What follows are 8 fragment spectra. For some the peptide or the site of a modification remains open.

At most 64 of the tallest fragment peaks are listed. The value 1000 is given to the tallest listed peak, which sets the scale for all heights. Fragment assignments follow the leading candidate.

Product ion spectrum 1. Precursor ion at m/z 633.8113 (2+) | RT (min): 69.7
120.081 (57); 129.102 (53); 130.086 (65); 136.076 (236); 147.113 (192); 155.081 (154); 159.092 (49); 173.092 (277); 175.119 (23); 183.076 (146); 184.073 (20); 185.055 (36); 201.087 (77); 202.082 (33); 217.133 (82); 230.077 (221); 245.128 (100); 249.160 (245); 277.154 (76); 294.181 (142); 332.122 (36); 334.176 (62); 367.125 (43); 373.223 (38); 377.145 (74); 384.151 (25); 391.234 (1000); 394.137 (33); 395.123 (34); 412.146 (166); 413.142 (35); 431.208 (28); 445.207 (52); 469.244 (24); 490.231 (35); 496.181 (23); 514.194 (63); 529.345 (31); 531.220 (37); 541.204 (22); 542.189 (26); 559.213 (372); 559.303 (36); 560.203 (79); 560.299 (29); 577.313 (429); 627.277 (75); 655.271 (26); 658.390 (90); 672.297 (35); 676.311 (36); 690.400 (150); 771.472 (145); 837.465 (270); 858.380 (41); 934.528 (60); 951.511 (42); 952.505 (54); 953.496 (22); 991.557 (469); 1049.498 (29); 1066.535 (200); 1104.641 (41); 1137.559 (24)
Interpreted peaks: immonium F = 120.081, y1-H2O = 129.102, y1-NH3 = 130.086, y1 = 147.113, immonium W = 159.092, a2 = 173.092, b2-H2O = 183.076, b2 = 201.087, internal N[Deamidated]N-CO = 202.082, internal PF-CO = 217.133, internal N[Deamidated]N = 230.077, internal PF = 245.128, y2-NH3 = 277.154, y2 = 294.181, y3-H2O = 373.223, internal N[Deamidated]NF = 377.145, y3 = 391.234, b4-H2O = 412.146, internal WPF = 431.208, internal N[Deamidated]NFL = 490.231, b5-H2O = 559.213, y4-H2O = 559.303, b5-NH3 = 560.203, y4 = 577.313, b6-H2O = 672.297, y5 = 690.400, y6 = 837.465, b7-H2O = 858.380, y7 = 951.511, y8 = 1066.535
Match: EAN[Deamidated]NFLWPFK
Probability correct: 0.90
Other candidates: EANN[Deamidated]FLWPFK (0.10)
The site of the modification is ambiguous.
Formula: C62H83N13O16
Precursor error: -0.0 ppm
Measured neutral mass: 1265.608 Da

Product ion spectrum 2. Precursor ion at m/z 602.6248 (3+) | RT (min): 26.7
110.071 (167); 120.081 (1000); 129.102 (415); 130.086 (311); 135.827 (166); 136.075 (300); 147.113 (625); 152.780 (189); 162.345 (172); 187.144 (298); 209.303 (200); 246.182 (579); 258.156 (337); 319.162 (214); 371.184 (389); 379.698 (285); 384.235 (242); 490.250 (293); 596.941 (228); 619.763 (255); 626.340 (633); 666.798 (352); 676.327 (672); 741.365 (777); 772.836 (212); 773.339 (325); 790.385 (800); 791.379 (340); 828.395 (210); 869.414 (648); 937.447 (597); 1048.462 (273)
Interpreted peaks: immonium F = 120.081, y1-H2O = 129.102, y1-NH3 = 130.086, y1 = 147.113, y2 = 246.182, b8++ = 371.184, b4 = 384.235, y4 = 490.250, precursor-NH3+++ = 596.941, b7 = 626.340, y5 = 676.327, b8 = 741.365, y6-NH3 = 773.339, y6 = 790.385, b9 = 869.414, y7 = 937.447, y8-NH3 = 1048.462
Match: GGVR[Methyl]GGQDQFNWEDVK
Probability correct: 0.85
Other candidates: anything else (0.15)
Formula: C78H116N24O26
Precursor error: +1.8 ppm
Measured neutral mass: 1804.853 Da

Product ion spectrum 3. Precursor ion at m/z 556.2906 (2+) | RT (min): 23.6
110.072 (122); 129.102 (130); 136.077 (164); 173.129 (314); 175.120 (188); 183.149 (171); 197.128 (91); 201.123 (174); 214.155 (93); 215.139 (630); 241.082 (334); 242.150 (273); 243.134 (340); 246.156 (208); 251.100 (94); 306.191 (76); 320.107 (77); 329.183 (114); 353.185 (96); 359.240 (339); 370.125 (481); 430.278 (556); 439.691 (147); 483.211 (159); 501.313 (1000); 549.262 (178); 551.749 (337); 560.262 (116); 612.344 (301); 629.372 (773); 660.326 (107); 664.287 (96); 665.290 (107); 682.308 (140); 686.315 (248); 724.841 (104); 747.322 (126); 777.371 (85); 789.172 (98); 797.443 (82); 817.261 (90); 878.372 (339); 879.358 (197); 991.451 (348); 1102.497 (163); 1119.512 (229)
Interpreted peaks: y1 = 175.120, internal LQ-CO = 214.155, internal EL-CO = 215.139, b2 = 241.082, internal LQ = 242.150, internal EL = 243.134, y2 = 246.156, y3 = 359.240, b3 = 370.125, y4 = 430.278, b4 = 483.211, y5 = 501.313, y6-NH3 = 612.344, y6 = 629.372, b6-H2O = 664.287, b6 = 682.308
Match: [Glu->pyro-Glu]-EEELQAALAR
Probability correct: 0.75
Other candidates: anything else (0.25)
Measured neutral mass: 1110.567 Da

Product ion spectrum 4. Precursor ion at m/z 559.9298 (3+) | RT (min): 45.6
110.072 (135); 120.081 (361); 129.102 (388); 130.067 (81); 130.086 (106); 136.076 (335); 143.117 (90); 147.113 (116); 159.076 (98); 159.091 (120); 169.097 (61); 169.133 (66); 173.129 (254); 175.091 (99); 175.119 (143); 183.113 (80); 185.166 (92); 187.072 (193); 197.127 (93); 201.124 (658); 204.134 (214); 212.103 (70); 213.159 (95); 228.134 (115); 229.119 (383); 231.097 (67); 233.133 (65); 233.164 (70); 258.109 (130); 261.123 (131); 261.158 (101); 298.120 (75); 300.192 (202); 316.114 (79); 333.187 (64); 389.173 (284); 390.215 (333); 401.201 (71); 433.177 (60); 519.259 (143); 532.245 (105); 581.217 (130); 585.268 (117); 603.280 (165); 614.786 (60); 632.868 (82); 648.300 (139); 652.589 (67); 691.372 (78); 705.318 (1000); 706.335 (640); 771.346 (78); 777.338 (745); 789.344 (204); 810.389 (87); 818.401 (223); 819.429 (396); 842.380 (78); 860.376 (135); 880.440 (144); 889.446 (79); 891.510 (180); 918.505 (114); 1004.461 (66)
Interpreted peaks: y1-H2O = 129.102, y1-NH3 = 130.086, y1 = 147.113, immonium W = 159.091, a2 = 175.091, internal AAD = 258.109, y2 = 333.187, y6-NH3++ = 401.201, b4 = 433.177, y3 = 519.259, b5 = 532.245, b6-H2O = 585.268, b6 = 603.280, y11-NH3++ = 614.786, y4 = 648.300, y5 = 705.318, b8-H2O = 771.346, b8 = 789.344, y6 = 818.401, b9-H2O = 842.380, b9 = 860.376, y7 = 889.446, y8 = 1004.461
Match: MATEVAADALGEE[Carbamidomethyl]WK
Probability correct: 0.60
Other candidates: anything else (0.40)
Measured neutral mass: 1676.768 Da

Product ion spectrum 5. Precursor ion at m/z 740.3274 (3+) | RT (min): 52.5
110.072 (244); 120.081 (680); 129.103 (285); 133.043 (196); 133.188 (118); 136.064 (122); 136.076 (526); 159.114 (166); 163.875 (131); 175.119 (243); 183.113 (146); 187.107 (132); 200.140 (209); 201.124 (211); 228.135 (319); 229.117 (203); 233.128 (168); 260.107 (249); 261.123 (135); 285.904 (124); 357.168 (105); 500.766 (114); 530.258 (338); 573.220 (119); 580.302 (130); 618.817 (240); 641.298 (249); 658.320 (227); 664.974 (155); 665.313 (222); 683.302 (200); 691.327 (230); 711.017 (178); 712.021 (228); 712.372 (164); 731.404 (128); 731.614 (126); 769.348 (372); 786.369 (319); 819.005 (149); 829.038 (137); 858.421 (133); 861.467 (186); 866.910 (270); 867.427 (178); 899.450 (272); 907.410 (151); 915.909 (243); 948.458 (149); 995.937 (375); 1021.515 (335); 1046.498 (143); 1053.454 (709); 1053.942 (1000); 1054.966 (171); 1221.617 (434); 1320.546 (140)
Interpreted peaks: immonium F = 120.081, y1-H2O = 129.103, immonium C(cam) = 133.043, immonium Y = 136.076, a2 = 201.124, b2 = 229.117, y6 = 530.258, y7-NH3 = 641.298, y7 = 658.320, y8-NH3 = 769.348, y8 = 786.369, y9 = 899.450, y16-NH3++ = 907.410, y16++ = 915.909, y17++ = 995.937, y18++ = 1053.454
Match: IDC[Carbamidomethyl]DNLEQYFIQQGGGPDK with a sodium ion in place of a proton (+21.982 Da); the site is not settled
Probability correct: 0.40
Other candidates: anything else (0.60)
Measured neutral mass: 2217.960 Da

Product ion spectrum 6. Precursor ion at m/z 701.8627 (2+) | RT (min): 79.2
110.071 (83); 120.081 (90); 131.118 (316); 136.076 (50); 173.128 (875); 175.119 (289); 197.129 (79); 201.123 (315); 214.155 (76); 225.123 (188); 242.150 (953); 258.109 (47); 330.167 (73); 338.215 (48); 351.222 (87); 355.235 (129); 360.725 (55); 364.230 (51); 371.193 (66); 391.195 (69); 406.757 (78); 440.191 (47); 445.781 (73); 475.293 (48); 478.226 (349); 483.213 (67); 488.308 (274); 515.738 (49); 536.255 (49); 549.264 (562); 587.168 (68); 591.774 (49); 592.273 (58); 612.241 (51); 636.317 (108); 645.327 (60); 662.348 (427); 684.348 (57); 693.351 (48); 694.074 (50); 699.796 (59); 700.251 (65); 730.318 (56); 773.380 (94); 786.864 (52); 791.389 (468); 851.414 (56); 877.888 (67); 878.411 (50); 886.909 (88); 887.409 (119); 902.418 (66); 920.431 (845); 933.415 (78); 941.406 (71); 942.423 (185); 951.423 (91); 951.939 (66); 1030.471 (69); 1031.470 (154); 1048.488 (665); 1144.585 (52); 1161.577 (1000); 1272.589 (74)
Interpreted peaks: y1 = 175.119, a2 = 214.155, b2-NH3 = 225.123, b2 = 242.150, internal QE = 258.109, b3 = 355.235, internal LQE = 371.193, y3 = 391.195, y4 = 478.226, y9-H2O++ = 515.738, y5 = 549.264, y11-H2O++ = 636.317, y11++ = 645.327, y6 = 662.348, precursor-NH3++ = 693.351, y7-H2O = 773.380, y7 = 791.389, y8-H2O = 902.418, y8 = 920.431, y9-H2O = 1030.471, y9-NH3 = 1031.470, y9 = 1048.488, y10 = 1161.577
Match: LQLQEELASSER
Probability correct: 0.99
Formula: C58H99N17O23
Precursor error: +0.6 ppm
Measured neutral mass: 1401.711 Da

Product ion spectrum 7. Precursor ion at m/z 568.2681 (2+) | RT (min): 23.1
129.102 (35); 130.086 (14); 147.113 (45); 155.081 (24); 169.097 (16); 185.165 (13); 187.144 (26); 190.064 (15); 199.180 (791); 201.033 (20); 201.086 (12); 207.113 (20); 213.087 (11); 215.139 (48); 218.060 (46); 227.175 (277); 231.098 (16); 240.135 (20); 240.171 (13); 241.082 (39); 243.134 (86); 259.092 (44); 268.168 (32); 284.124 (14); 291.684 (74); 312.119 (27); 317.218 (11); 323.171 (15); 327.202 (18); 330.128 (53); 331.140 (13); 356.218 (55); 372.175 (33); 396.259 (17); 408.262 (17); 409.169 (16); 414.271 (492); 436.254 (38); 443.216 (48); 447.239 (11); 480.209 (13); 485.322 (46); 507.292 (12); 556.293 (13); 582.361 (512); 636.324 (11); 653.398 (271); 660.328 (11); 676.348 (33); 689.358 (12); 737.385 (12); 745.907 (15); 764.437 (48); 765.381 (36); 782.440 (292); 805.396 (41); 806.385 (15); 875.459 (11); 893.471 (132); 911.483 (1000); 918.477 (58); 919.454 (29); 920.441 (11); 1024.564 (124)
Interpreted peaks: y1-H2O = 129.102, y1-NH3 = 130.086, y1 = 147.113, a2 = 190.064, b2 = 218.060, b3 = 331.140, y6 = 676.348, y7 = 805.396, y8 = 918.477
Match: GC[Carbamidomethyl]LETAEEVK
Probability correct: 0.60
Other candidates: anything else (0.40)
Measured neutral mass: 1134.522 Da

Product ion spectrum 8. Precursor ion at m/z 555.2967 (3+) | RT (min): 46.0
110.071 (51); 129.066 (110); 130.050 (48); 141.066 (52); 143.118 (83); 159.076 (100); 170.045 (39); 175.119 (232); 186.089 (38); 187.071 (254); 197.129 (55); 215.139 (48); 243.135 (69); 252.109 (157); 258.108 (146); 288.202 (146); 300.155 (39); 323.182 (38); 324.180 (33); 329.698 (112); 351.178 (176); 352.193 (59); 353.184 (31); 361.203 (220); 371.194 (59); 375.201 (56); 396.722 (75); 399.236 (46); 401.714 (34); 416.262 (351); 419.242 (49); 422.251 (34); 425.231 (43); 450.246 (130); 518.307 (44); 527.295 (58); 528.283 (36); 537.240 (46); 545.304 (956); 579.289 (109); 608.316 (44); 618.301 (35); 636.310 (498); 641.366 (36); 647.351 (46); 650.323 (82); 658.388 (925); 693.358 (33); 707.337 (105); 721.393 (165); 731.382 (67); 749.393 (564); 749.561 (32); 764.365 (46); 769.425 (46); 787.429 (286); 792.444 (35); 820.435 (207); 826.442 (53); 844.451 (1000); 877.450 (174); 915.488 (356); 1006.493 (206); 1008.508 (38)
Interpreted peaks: nothing assigned
Match: no confident match
Measured neutral mass: 1662.868 Da

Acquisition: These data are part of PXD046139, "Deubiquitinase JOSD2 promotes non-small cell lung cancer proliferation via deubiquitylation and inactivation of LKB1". Sampled organism(s): Homo sapiens. Proteolysis was carried out with trypsin. Spectra were acquired by HCD fragmentation; the instrument was Q Exactive Plus.